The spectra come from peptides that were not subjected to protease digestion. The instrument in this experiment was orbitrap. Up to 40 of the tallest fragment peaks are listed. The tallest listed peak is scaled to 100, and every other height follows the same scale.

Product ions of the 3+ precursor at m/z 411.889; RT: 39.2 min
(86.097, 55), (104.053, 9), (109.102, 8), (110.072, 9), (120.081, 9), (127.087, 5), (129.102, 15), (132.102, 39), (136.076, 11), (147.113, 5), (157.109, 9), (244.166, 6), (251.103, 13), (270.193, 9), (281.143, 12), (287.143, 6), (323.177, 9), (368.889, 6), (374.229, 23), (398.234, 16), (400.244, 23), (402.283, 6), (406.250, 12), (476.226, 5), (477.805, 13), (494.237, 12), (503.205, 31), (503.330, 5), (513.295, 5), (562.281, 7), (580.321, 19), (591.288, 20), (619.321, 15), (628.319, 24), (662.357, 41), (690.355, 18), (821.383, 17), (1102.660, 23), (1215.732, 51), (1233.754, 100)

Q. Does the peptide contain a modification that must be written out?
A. No, none.

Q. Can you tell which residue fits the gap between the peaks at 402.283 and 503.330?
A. The step is 101.047; threonine (T) has residue mass 101.048 and matches it.

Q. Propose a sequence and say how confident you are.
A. RIWGDCTVRK [0.99]

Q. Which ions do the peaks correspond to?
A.
86.097  immonium L/I
628.319  b5
129.102  y1-H2O
270.193  b2
402.283  y3
147.113  y1
513.295  b4
127.087  b2-NH3++
503.330  y4

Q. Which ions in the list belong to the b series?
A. b2, b4 and b5.

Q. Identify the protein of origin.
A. Serine--tRNA ligase, cytoplasmic (SARS1, P49591), residues 157 to 166.

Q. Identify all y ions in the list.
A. y1, y3 and y4.

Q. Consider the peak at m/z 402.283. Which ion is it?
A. That's y3 at m/z 402.283, in other words the last 3 residues (VRK), charge 1+.